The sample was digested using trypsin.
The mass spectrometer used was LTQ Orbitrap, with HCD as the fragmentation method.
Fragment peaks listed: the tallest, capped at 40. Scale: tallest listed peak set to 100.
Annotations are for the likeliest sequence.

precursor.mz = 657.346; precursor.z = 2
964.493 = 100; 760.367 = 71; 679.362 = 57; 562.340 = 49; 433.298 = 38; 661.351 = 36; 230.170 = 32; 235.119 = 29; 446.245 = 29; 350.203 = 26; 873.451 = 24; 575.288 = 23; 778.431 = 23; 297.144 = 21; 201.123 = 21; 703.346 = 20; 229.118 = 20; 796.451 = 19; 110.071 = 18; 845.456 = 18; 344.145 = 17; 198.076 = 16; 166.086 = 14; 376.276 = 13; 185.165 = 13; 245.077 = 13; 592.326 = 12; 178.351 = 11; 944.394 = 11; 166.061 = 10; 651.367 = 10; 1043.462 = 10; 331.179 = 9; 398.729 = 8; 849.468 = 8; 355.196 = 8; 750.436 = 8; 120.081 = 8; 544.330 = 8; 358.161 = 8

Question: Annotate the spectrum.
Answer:
* 120.081 = imm. F
* 166.086 = y1+
* 230.170 = cleaved tag
* 350.203 = y3+
* 592.326 = b4+
* 651.367 = a5+
* 661.351 = b5-H2O+
* 679.362 = b5+
* 750.436 = a6+
* 778.431 = b6+
* 849.468 = b7+
* 964.493 = b8+

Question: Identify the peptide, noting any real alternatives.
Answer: (+229.16)-GFTGSVADLAF
Assignment confidence: 0.99

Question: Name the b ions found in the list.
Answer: b4, b5, b6, b7 and b8.